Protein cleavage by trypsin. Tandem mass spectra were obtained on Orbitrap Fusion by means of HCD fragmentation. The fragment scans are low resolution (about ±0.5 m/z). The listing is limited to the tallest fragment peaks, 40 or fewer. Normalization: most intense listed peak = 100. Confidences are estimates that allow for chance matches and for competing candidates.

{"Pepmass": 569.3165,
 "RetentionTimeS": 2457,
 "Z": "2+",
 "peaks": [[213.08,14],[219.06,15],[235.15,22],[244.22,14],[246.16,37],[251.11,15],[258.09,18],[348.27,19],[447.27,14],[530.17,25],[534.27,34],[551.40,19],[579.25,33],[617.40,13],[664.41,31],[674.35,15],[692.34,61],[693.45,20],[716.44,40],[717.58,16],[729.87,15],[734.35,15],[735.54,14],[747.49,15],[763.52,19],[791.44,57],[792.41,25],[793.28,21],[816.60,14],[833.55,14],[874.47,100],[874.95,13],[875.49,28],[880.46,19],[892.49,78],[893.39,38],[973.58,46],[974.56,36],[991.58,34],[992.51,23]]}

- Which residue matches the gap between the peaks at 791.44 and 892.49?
  The residue matching the gap of 101.05 is threonine (T), residue mass 101.05.

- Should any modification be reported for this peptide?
  No reportable modification.

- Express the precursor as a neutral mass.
  1136.618 Da; that is (m/z − 1.00728) times 2.

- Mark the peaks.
  246.16: y2+
880.46: y8+
258.09: b3+
579.25: b6+
692.34: b7+
791.44: b8+
892.49: b9+
991.58: b10+
674.35: b7-H2O+
874.47: b9-H2O+
973.58: b10-H2O+
693.45: b7+ M+1
792.41: b8+ M+1
893.39: b9+ M+1
974.56: b10-H2O+ M+1
992.51: b10+ M+1

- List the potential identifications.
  {"SAVSPHIVTVQ": "99%"}

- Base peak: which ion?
  The peak at m/z 874.47 comes from b9-H2O+, that is, the first 9 residues (SAVSPHIVT), charge 1+ after loss of water.

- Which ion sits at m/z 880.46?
  Assignment for m/z 880.46: y8+, i.e. the last 8 residues (SPHIVTVQ), charge 1+.